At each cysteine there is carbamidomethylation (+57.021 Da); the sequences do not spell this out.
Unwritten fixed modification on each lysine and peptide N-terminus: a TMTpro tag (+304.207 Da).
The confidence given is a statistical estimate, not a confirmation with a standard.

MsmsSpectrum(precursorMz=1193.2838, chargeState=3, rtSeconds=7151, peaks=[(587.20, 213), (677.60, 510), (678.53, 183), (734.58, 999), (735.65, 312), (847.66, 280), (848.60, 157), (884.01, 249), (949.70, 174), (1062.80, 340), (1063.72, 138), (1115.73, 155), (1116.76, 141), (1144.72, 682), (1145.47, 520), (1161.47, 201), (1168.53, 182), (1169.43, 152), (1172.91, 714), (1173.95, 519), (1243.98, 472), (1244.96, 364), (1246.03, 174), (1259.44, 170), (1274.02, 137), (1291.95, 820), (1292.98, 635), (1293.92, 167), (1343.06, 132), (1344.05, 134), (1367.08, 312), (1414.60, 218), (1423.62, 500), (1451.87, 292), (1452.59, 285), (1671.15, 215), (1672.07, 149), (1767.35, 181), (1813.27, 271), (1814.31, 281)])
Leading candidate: ETTQNALQTPCYTPYYVAPEVLGPEK
Estimated probability: 90%
PTMs: only the fixed ones; Molecular formula: C149[13C]14H251N33[15N]4O50S; Calculated mass: 3576.8307 Da; Precursor error: -0.3 ppm; Matched intensity: 62%; Bond coverage: 10 of 25; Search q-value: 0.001; Organism: Homo sapiens; Observed mass: 3576.830 Da; Order not shown by the fragments: E1-A6, Q8-T9, P10-T13, P14-Y16, P19-V21, P24-K26
What each peak is: 587.20 y_8 2+, 677.60 y_3, 678.53 y_3 isotope, 734.58 y_4, 735.65 y_4 isotope, 847.66 y_5, 848.60 y_5 isotope, 949.70 b_6, 1062.80 b_7, 1063.72 b_7 isotope, 1168.53 b_17 2+, 1172.91 y_8, 1173.95 y_8 isotope, 1243.98 y_9, 1244.96 y_9 isotope, 1291.95 b_9, 1292.98 b_9 isotope, 1343.06 y_10, 1344.05 y_10 isotope, 1813.27 b_13, 1814.31 b_13 isotope

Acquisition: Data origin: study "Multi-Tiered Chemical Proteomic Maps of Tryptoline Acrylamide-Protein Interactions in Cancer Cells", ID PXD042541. Sample: Homo sapiens. Recorded for this sample: strain: Ramos; material: cells. The digestion used trypsin. Fragmentation type: CID. Fragment masses are of low resolution, good to about 0.5 m/z.